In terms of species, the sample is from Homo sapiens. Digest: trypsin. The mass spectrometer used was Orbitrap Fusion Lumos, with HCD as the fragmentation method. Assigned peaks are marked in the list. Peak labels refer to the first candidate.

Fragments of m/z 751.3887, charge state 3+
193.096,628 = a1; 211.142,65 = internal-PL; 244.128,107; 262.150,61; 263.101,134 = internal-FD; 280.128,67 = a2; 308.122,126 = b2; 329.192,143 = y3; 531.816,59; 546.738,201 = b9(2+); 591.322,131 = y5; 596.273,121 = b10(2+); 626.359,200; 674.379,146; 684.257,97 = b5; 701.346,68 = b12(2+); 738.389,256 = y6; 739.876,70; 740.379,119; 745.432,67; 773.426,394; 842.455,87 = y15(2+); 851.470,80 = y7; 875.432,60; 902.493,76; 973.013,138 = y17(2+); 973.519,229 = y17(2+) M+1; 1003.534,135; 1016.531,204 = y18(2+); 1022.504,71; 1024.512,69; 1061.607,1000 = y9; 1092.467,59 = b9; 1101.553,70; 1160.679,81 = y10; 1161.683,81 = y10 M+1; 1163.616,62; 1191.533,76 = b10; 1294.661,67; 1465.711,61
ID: [+57.0215]-YSNFDVATHVPLIFYVPGR
Probability: 65%
Could also be: something else (35%)
Neutral mass: 2251.144 Da